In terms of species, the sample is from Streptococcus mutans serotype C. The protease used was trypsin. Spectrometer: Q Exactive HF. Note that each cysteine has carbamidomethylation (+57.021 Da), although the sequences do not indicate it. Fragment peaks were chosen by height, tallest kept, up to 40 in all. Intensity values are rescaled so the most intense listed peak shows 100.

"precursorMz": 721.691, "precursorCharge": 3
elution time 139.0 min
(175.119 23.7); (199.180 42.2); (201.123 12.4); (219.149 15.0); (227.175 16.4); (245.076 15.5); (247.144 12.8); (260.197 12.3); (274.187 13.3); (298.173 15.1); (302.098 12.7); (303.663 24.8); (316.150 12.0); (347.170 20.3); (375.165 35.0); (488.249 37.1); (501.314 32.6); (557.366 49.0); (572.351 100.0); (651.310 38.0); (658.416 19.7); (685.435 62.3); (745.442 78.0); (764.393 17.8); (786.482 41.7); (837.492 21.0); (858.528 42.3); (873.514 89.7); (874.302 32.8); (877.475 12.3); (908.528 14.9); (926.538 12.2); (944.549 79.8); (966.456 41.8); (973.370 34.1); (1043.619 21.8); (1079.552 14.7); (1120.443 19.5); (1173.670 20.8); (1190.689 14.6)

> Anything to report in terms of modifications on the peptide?
No modifications to list.

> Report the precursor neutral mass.
From (m/z − 1.00728) × 3 we get 2162.051 Da.

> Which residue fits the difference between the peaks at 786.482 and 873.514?
The gap equals 87.032 and corresponds to serine (S), which has a residue mass of 87.032.

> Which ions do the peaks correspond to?
y5 (572.351), y8 (873.514), y9 (944.549), y6 (685.435), y7 (786.482), b9 (973.370), b8 (874.302), y4 (501.314), y1 (175.119), y10 (1043.619), y11-NH3 (1173.670), b10 (1120.443), int(DE) (245.076), int(VF-CO) (219.149), y11 (1190.689), y2 (274.187), int(VF) (247.144), b3 (302.098), y9-H2O (926.538)

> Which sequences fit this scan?
ADDEQDEAVFVASTIANIVR (confident, 99%)
Probably mixed in: ILPGGYIYLSDLLSTPSILK/3 at m/z 721.75, with b2 (227.175), y2 (260.197), y5 (557.366), y6 (658.416), y7 (745.442), y8 (858.528), b8 (877.475)